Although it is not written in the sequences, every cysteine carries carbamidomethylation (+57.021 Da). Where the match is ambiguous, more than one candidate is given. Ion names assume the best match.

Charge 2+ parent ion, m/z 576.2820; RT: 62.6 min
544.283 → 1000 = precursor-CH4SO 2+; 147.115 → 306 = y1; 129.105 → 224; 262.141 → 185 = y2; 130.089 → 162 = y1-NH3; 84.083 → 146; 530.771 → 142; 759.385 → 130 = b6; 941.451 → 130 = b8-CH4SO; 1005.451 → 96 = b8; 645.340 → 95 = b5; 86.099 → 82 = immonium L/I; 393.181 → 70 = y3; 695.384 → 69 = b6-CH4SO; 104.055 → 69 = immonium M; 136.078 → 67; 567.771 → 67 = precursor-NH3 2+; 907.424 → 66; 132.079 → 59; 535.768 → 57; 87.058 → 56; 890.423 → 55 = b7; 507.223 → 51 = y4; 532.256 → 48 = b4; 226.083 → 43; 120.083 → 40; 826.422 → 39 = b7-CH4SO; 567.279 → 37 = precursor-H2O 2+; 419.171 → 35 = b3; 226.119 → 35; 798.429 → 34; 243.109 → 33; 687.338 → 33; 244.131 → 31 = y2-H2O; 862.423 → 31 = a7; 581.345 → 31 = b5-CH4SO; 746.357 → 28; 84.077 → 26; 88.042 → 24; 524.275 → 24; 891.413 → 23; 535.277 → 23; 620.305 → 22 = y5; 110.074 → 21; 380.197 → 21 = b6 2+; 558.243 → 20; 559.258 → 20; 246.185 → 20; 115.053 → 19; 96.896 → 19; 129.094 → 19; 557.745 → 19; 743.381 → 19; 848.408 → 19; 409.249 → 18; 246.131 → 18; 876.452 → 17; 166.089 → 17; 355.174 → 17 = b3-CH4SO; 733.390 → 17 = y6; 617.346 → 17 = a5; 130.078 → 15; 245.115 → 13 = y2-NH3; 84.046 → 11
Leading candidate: M[Oxidation]RDILNMDK [0.99]
PTMs: oxidation on M1 | Chemical formula: C46H82N14O16S2 | Monoisotopic mass: 1150.5475 Da | Precursor error: +1.7 ppm | Intensity explained: 66% | From protein: Carbamoyl-phosphate synthase [ammonia], mitochondrial (Cps1, Q8C196) | Organism: Mus musculus | Residues the ladder does not order: M1-D3

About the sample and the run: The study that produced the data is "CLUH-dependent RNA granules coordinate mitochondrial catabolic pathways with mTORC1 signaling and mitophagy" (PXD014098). The sample was sourced from Mus musculus. Sample details: material: primary hepatocytes; genotype: liver-specific Cluh knockout. The digesting enzyme was trypsin. Measured on Q Exactive (HCD).